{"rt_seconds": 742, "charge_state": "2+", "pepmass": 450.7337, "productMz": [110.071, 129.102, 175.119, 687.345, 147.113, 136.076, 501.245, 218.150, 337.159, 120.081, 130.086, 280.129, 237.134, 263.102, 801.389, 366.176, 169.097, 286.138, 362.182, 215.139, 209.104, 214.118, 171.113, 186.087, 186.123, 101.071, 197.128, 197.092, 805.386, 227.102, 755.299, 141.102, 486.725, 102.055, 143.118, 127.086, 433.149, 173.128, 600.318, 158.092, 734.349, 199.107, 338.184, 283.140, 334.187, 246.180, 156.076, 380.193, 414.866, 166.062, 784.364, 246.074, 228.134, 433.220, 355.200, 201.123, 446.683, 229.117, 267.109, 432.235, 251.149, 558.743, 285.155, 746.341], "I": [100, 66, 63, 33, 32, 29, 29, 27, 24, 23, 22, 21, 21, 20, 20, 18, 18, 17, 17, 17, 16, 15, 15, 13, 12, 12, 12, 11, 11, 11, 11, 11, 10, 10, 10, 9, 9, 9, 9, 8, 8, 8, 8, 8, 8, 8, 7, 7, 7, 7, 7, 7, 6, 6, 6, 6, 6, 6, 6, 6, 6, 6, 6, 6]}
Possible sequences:
  VNSVYYR 99%
Modified residues: none; Formula: C41H61N11O12; Error: +3.0 ppm; Matched intensity: 25%; Bonds covered: 6 of 6; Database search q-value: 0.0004; Order taken from the database: none
Peak assignments:
136.076: imm. Y
158.092: y1-17
175.119: y1
186.123: a2
197.092: b2-17
214.118: b2
283.140: b3-18
338.184: y2
501.245: y3
600.318: y4
687.345: y5
784.364: y6-17
801.389: y6

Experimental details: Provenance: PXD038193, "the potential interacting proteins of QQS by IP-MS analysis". The biological source of the sample is Arabidopsis thaliana. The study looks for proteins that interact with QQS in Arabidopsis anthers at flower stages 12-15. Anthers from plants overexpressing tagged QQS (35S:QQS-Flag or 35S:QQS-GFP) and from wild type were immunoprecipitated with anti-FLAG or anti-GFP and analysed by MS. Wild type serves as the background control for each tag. Experimental condition: material: anthers; time: flower stage 12-15; genotype: QQS overexpression (35S:QQS-GFP); extract: anti-GFP immunoprecipitation. Digestion enzyme: trypsin. Mass spectrometer: LTQ. Fragmentation method: HCD.